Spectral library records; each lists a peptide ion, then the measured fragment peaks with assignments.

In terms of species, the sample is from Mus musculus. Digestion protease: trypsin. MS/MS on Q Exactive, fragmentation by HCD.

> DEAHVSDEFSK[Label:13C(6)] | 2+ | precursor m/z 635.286
309.204[100]
133.086[89]
110.071[89] (imm(H))
89.060[80]
453.172[73] (b4)
718.334[68] (y6)
477.733[66] (y8++)
817.403[64] (y7)
240.164[51] (y2)
883.332[45] (b8)
120.081[41] (imm(F))
513.250[35] (y9++)
245.076[35] (b2)
153.133[34] (y1)
177.111[33]
571.336[19]
348.987[19]
577.766[17] (y10++)
135.122[17] (y1-H2O)
283.262[16]
552.239[16] (b5)
516.277[16] (y4)
425.177[15] (a4)
588.790[14]
136.107[14] (y1-NH3)
639.268[14] (b6)
599.749[13]
89.098[13]
754.303[13] (b7)
209.103[13] (internal AH)
570.770[12]
96.993[11]
376.147[11]
217.081[11] (a2)
237.132[10] (internal HV)
554.252[10]
454.170[9]
125.357[8]
Conf.: 0.99